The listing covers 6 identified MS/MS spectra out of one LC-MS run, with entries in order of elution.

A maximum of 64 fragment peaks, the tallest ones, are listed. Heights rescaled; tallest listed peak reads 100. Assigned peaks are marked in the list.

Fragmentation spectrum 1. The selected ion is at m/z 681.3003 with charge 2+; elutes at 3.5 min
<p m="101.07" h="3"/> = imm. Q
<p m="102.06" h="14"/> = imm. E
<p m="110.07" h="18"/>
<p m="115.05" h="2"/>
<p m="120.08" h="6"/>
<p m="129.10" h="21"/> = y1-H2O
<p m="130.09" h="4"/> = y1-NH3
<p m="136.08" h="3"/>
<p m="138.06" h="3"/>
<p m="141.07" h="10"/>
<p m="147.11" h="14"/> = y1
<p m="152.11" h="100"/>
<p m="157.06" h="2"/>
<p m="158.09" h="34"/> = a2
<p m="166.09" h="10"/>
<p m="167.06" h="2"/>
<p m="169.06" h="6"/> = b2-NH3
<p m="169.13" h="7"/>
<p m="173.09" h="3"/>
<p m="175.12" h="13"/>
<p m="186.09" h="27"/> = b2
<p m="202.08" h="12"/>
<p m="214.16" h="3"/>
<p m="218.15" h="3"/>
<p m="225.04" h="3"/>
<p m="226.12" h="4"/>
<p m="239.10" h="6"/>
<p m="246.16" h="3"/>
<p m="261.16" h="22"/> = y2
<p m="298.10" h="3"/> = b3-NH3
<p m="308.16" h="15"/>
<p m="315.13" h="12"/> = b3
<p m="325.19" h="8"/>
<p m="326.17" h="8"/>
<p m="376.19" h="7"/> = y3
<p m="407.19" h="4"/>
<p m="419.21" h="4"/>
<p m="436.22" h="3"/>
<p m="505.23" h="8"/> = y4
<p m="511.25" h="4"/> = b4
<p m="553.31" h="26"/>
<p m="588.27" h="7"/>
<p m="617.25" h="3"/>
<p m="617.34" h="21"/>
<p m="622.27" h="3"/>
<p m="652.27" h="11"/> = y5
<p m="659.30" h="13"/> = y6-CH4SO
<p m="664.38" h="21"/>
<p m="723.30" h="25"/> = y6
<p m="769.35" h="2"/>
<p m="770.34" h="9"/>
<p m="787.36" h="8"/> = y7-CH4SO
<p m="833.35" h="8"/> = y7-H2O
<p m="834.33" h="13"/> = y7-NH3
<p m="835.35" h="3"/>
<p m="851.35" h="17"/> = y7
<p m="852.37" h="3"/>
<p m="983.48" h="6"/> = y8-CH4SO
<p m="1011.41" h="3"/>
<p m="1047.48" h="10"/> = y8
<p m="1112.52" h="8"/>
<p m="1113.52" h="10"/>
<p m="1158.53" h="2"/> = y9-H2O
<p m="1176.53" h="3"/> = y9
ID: NAEK(cr)QAM(ox)EDNK
Probability correct: 90%
Other candidates: none
Modified residues: crotonylation on K4 and oxidation on M7
Taxon: Escherichia coli

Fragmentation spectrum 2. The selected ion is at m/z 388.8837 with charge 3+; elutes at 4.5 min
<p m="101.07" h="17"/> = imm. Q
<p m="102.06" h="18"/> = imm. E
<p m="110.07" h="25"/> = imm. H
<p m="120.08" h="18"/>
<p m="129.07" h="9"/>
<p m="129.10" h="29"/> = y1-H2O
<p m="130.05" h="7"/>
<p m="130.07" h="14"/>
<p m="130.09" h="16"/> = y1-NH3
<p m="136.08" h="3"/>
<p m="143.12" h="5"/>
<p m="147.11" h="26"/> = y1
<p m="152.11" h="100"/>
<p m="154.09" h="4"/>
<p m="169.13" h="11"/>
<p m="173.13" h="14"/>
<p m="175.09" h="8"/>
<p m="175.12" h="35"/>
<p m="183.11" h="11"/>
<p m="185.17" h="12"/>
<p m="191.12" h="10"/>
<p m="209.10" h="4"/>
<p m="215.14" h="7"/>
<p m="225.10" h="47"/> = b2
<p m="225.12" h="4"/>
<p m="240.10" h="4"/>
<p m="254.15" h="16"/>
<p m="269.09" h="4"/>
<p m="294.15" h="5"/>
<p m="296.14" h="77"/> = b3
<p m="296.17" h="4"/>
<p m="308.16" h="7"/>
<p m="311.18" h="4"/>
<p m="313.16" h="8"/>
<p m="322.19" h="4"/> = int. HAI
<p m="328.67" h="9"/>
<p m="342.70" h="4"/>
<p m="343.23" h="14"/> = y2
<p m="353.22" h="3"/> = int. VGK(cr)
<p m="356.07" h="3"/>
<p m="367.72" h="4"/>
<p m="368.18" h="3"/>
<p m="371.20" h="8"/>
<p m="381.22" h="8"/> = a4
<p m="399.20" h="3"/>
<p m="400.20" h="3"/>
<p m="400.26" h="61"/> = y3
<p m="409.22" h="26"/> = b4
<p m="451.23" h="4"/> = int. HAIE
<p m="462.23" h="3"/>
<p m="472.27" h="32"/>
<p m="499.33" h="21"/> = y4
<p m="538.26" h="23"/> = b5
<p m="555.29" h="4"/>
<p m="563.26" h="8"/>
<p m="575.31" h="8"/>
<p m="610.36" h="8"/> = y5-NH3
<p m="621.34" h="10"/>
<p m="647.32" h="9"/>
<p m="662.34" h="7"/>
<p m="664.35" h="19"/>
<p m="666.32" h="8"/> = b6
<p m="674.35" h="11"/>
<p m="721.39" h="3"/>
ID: SHAIEQVGK(cr)K
Probability correct: 99%
Other candidates: none
Modified residues: crotonylation on K9
Taxon: Escherichia coli

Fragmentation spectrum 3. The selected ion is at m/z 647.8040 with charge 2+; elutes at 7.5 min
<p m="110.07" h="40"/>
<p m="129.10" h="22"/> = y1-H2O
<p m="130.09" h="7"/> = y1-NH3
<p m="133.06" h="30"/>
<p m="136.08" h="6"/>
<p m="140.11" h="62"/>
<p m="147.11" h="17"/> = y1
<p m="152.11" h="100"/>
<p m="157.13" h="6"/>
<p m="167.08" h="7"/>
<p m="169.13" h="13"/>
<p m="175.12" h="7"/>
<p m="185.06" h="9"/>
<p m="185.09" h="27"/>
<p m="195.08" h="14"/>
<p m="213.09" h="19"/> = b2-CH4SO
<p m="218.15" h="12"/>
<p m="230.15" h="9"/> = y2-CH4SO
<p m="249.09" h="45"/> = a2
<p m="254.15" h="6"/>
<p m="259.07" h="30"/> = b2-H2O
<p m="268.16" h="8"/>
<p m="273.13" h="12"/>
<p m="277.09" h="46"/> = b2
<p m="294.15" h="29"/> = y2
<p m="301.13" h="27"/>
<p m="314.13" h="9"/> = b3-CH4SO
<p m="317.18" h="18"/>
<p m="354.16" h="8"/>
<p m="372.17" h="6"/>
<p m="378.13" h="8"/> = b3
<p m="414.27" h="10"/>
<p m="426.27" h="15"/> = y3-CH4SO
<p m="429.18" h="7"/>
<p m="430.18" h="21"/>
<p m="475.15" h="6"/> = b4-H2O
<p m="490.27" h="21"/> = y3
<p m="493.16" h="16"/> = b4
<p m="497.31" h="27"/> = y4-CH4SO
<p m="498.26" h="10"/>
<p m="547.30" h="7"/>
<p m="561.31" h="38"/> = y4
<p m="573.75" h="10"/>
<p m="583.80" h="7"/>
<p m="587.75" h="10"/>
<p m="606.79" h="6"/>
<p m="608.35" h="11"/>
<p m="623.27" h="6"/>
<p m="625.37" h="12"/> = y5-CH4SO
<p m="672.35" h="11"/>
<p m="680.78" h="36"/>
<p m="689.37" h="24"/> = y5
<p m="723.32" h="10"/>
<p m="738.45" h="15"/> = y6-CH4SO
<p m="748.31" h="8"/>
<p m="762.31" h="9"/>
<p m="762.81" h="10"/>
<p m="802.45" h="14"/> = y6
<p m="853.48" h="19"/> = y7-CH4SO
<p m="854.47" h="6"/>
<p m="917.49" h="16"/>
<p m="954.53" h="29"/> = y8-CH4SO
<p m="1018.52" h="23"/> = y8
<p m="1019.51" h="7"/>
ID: M(ox)ETDLQAK(cr)M(ox)K
Probability correct: 99%
Other candidates: none
Modified residues: oxidation on M1, crotonylation on K8 and oxidation on M9
Taxon: Escherichia coli

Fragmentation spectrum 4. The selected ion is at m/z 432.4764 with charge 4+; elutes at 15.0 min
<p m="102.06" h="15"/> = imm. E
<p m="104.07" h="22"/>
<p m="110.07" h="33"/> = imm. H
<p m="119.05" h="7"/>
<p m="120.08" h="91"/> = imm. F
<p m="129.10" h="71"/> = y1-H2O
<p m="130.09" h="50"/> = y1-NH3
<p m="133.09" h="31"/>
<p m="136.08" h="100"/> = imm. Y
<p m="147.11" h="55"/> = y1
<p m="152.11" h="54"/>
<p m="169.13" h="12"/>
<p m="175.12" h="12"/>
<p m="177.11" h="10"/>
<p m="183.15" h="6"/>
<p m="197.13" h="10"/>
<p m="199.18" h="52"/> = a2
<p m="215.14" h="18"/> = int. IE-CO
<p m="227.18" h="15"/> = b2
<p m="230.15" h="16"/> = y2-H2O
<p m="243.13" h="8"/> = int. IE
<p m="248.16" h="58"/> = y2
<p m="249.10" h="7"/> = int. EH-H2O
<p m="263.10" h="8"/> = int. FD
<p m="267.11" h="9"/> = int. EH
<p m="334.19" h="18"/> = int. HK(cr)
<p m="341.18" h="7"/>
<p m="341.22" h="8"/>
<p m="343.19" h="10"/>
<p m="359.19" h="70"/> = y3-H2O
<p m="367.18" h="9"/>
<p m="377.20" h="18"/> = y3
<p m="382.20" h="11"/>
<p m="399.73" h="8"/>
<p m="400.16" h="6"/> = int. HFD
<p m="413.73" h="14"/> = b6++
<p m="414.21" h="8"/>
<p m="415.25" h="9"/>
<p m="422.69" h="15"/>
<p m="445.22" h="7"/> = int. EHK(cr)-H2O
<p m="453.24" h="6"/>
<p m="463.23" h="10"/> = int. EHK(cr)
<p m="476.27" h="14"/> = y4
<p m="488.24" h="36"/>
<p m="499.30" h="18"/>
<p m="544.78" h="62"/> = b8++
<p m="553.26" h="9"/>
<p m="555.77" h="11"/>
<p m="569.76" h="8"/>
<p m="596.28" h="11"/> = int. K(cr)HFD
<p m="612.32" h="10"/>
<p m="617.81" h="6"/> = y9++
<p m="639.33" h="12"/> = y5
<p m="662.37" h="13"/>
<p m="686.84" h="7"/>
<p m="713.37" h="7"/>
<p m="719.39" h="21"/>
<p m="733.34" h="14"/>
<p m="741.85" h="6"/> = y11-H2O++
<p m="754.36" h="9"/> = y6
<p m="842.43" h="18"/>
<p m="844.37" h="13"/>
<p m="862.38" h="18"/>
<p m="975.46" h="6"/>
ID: IIEHK(cr)HFDYVETK
Probability correct: 99%
Other candidates: none
Modified residues: crotonylation on K5
Taxon: Escherichia coli

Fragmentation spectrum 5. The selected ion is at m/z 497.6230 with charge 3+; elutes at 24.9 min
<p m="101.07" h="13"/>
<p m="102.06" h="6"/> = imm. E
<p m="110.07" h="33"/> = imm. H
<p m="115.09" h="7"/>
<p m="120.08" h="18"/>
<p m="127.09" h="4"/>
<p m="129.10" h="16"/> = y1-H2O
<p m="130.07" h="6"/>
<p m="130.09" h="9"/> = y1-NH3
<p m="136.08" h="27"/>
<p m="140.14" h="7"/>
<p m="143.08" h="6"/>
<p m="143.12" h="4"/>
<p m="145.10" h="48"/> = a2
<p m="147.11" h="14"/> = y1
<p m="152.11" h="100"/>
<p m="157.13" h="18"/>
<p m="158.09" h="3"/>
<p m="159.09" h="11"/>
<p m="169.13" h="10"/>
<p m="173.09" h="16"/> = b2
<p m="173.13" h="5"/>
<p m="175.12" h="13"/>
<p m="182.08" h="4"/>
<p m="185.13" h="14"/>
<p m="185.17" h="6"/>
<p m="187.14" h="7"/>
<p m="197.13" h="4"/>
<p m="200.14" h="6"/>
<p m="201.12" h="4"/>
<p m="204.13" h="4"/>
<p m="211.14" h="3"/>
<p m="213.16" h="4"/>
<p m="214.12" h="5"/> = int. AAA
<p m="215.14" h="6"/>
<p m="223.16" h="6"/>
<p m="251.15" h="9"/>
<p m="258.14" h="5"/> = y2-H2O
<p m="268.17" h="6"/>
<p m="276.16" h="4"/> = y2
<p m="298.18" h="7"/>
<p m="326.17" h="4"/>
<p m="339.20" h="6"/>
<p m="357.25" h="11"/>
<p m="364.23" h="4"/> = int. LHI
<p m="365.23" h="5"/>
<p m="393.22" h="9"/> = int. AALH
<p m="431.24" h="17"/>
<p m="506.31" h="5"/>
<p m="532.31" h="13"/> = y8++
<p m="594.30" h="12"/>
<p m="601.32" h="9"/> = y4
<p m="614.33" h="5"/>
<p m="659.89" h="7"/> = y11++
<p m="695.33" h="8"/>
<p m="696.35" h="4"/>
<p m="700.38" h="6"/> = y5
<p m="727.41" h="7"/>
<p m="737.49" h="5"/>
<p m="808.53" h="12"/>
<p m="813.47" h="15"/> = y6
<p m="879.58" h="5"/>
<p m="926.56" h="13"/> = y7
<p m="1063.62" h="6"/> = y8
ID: TAAALHILVK(cr)EEK
Probability correct: 99%
Other candidates: none
Modified residues: crotonylation on K10
Taxon: Escherichia coli

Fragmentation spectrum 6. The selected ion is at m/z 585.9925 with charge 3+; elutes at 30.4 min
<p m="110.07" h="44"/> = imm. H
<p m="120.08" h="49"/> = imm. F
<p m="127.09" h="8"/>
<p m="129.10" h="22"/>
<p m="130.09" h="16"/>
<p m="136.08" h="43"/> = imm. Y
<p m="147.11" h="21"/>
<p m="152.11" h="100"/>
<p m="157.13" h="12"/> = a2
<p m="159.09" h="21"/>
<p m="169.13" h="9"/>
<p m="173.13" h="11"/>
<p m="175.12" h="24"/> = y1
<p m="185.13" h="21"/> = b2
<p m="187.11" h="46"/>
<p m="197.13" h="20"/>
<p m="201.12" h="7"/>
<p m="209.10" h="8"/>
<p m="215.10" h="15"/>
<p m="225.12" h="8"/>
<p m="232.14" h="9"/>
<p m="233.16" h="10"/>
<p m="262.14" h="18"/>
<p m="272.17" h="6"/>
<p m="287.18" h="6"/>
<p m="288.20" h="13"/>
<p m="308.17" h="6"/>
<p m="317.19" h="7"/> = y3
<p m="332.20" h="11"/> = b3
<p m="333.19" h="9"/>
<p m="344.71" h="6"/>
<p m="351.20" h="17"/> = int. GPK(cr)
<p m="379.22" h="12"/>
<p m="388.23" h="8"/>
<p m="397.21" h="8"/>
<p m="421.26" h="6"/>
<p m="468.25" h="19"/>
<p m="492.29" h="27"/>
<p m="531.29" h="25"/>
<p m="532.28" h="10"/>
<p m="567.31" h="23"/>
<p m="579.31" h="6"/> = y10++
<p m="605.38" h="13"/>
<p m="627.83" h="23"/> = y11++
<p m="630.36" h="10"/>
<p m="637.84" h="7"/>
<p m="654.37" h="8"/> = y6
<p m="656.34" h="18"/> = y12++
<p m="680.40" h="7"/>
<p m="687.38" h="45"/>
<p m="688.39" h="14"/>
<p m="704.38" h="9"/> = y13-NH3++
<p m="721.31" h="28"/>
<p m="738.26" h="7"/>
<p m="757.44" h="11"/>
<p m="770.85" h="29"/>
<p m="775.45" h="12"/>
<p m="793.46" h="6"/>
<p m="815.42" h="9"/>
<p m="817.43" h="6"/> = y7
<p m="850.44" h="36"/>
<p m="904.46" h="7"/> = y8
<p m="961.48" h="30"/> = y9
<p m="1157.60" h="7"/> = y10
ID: IAFLGPK(cr)GSYSHLAAR
Probability correct: 99%
Other candidates: none
Modified residues: crotonylation on K7
Taxon: Escherichia coli

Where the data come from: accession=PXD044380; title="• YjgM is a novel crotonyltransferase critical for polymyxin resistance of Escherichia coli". Sampled organism(s): Escherichia coli. Whole-cell protein digested with trypsin; crotonyl-lysine peptides enriched with anti-crotonyl resin; nanoLC on a 15 cm C18 column with a 40 min gradient; NSI Q Exactive Plus MS/MS. Conditions of this sample: material: whole-cell protein; genotype: wild type; extract: crotonyl-lysine peptide enrichment. Digest: trypsin. Frag. method: HCD.